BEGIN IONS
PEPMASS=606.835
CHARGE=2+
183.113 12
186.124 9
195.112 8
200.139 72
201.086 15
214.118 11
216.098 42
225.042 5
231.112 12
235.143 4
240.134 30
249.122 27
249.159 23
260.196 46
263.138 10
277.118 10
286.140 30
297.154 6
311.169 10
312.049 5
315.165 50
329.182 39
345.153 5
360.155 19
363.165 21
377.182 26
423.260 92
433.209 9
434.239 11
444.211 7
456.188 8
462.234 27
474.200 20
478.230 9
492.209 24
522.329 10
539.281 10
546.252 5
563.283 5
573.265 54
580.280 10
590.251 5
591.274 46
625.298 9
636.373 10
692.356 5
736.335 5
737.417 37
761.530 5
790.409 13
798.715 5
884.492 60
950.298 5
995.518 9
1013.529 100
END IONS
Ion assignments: y2+ (260.196), y3+ (423.260), y4+ (522.329), y5+ (636.373), y6+ (737.417), y7+ (884.492), y8+ (1013.529), b2+ (200.139), b3+ (329.182), b7+ (790.409), y7-NH3++ (434.239), y8-H2O+ (995.518), b2-NH3+ (183.113), b3-H2O+ (311.169), internal-NV-CO (186.124), internal-NV (214.118), internal-TN (216.098), internal-FT-H2O (231.112), internal-VY-CO (235.143), internal-FT (249.122), internal-VY (263.138), internal-EF (277.118), internal-TNV-H2O (297.154), internal-TNV (315.165), internal-FTN-H2O (345.153), internal-FTN (363.165), internal-NVY (377.182), internal-FTNV (462.234), internal-TNVY (478.230), internal-EFTN (492.209)
Proposed peptides:
1. AKEFTNVYIK | 0.99
PTMs: none
Bond coverage: 7 of 9
Measured neutral mass: 1211.655 Da
Order not fixed by the main ion series: A1-K2, I9-K10

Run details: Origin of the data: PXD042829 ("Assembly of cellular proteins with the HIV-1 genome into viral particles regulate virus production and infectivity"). The sample comes from Homo sapiens. Sample details: strain: SupT1; material: virion RNA interactome capture eluate (oligo(dT) capture of purified viral particles). Proteins were subjected to digestion with trypsin. Run on Q Exactive. Fragment m/z values are singly charged equivalents where a charge could be assigned, and as recorded otherwise.